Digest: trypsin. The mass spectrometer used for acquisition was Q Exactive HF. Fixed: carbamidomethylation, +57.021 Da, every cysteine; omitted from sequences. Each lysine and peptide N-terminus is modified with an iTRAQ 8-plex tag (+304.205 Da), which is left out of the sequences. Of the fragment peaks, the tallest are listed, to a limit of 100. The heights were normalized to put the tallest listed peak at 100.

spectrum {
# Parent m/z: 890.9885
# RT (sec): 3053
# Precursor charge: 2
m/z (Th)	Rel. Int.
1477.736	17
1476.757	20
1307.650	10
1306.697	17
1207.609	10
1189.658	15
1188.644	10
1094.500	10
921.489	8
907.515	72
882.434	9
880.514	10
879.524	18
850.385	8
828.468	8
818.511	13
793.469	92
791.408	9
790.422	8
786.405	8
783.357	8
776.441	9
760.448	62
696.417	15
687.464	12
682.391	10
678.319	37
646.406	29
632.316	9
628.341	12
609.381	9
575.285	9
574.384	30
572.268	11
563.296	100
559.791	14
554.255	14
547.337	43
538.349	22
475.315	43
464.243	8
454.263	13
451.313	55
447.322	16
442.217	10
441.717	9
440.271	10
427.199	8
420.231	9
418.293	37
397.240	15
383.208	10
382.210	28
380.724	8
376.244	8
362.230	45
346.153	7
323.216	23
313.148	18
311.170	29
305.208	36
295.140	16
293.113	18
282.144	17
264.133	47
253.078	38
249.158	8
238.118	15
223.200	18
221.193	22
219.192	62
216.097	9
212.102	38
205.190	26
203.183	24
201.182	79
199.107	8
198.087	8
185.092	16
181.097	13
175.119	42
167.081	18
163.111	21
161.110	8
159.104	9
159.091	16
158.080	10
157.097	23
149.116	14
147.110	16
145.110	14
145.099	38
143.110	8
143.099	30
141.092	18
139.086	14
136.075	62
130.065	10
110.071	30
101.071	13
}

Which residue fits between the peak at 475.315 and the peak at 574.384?
Difference 99.069, in line with valine (V) (residue mass 99.068).

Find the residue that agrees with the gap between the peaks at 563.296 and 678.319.
A residue mass of 115.027, that of asparagine (N) with deamidation, matches the observed gap of 115.023.

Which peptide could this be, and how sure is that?
GIVIMIGDN(deam)TVMGR (very high)

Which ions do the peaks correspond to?
y(1) 175.12, y(3)-NH3 346.15, b(1) 362.23, a(2) 447.32, b(2) 475.32, y(5) 563.30, b(3) 574.38, y(6) 678.32, b(4) 687.46, b(5) 818.51, y(8) 850.39, y(10) 1094.50

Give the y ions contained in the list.
y1, y5, y6, y8 and y10.

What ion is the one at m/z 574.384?
mz=574.384; ion=b(3); description=the first 3 residues (GIV), charge 1+

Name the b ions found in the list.
b1, b2, b3, b4 and b5.

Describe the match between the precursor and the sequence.
m/z calculated: 890.9838. Resulting error: +5.3 ppm.